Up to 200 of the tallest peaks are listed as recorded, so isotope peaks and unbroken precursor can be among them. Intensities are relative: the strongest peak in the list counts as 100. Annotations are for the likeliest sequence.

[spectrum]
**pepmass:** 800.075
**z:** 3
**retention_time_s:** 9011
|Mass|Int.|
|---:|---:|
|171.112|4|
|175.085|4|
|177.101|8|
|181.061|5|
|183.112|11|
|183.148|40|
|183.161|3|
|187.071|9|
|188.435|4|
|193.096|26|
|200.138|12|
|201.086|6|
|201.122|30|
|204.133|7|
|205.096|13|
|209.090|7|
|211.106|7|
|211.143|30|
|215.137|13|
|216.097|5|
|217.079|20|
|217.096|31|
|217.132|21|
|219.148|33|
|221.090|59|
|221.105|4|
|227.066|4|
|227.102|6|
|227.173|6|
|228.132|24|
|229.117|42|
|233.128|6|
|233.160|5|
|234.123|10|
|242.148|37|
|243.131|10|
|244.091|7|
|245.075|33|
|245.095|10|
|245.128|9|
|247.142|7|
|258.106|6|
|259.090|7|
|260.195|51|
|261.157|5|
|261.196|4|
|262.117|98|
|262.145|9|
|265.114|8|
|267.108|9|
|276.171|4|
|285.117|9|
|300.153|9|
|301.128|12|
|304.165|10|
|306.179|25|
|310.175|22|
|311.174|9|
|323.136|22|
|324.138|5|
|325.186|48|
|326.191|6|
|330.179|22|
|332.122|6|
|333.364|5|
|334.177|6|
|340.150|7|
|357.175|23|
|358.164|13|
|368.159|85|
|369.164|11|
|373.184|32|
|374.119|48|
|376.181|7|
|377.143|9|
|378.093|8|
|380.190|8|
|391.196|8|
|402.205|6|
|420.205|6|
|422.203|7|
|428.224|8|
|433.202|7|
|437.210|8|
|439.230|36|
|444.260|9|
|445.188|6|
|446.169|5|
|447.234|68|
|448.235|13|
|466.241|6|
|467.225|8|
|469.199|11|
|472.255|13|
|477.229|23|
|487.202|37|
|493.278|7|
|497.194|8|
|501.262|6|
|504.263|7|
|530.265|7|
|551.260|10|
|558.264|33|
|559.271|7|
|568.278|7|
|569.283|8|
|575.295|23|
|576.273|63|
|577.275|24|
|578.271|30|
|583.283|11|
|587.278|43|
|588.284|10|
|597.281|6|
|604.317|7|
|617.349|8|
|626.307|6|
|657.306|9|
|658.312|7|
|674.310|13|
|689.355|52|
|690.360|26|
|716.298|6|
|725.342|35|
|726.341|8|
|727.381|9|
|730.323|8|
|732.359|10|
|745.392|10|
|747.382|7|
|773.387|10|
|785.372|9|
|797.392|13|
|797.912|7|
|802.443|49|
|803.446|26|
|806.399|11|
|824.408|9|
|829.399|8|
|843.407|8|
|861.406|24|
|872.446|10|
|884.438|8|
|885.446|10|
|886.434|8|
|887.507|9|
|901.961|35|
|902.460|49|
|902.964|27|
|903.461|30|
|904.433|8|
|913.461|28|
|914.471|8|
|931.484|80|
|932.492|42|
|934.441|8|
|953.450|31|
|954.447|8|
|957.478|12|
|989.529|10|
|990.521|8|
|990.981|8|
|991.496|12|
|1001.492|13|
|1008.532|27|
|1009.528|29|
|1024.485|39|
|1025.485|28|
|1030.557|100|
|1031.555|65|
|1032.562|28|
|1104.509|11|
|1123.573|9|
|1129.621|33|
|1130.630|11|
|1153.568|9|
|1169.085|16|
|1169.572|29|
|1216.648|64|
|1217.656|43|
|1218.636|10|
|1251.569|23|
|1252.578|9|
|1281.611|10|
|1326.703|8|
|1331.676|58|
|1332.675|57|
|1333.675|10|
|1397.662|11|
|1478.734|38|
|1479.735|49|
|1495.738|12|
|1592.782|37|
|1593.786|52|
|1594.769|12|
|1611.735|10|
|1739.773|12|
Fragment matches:
193.096	a2
221.090	b2
304.165	GFV internal
310.175	y2
325.186	PLN internal
326.191	PLN internal isotope
368.159	b3
369.164	b3 isotope
377.143	NFD internal
380.190	IEH internal
439.230	a4
447.234	y3
448.235	y3 isotope
466.241	y7++
467.225	b4
472.255	PLNF internal
558.264	y4-H2O
559.271	y4-H2O isotope
576.273	y4
577.275	y4 isotope
587.278	PLNFD internal
588.284	PLNFD internal isotope
674.310	PLNFDS internal
689.355	y5
690.360	y5 isotope
802.443	y6
803.446	y6 isotope
806.399	b7
901.961	y15++
902.460	y15++ isotope
902.964	y15++ 2nd isotope
903.461	y15++ 3rd isotope
913.461	y7-H2O
914.471	y7-H2O isotope
931.484	y7
932.492	y7 isotope
957.478	y16-H2O++
1030.557	y8
1031.555	y8 isotope
1032.562	y8 2nd isotope
1129.621	y9
1130.630	y9 isotope
1216.648	y10
1217.656	y10 isotope
1251.569	b11-H2O
1252.578	b11-H2O isotope
1331.676	y11
1332.675	y11 isotope
1333.675	y11 2nd isotope
1478.734	y12
1479.735	y12 isotope
1592.782	y13
1593.786	y13 isotope
Candidate: YGFVEPLNFDSVVELIEHYK (fairly high)
Elemental formula: C114H164N24O33
Calculated mass: 2397.1893 Da
Explained intensity: 48%
Cleavages seen: 16 of 19
Protein: PIK3R1_2_3 (MEDL_24458, A0A8S3S046)
Protein's organism: Mytilus edulis

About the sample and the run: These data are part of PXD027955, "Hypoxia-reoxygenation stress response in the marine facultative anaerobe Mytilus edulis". The sample analysed here came from Mytilus edulis. Conditions of this sample: material: digestive gland mitochondria; extract: phosphoprotein enrichment; treatment: hypoxia-reoxygenation (10 min anoxia, 15 min reoxygenation). Digest: trypsin. Mass spectrometer used: Q Exactive.